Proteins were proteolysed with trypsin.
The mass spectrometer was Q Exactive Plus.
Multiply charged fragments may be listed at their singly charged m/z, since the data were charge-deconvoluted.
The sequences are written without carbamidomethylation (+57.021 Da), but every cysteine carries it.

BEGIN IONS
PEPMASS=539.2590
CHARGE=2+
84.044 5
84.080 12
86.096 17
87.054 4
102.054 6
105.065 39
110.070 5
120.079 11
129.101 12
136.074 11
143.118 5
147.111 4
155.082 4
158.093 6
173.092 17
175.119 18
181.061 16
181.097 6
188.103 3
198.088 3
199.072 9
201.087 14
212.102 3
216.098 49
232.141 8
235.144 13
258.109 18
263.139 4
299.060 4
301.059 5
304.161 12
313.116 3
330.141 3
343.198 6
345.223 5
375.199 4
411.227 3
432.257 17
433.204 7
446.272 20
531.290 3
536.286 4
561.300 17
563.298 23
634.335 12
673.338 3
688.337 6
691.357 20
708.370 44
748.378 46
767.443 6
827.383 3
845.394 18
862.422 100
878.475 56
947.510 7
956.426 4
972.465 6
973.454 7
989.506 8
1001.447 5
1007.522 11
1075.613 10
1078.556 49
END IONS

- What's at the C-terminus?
  R, arginine.

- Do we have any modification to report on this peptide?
  Nope.

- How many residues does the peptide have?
  Residue count: 11.

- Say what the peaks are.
  175.119 [y1 +R] | 232.141 [y2 +G] | 345.223 [y3 +L] | 432.257 [y4 +S] | 563.298 [y5 +M] | 634.335 [y6 +A] | 691.357 [y7 +G] | 748.378 [y8 +G] | 862.422 [y9 +N] | 216.098 [b2 +SQ] | 330.141 [b3 +N] | 158.093 [y1-NH3] | 845.394 [y9-NH3] | 972.465 [y10-H2O] | 973.454 [y10-NH3] | 198.088 [b2-H2O] | 199.072 [b2-NH3] | 313.116 [b3-NH3] | 188.103 [a2] | 84.044 [imm. Q-NH3] | 86.096 [imm. L/I] | 87.054 [imm. N]

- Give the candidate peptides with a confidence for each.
  SQNGGAMSLGR
Reliability: 99%

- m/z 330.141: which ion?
  m/z 330.141 is assigned as b3, that is, the first 3 residues (SQN), charge 1+.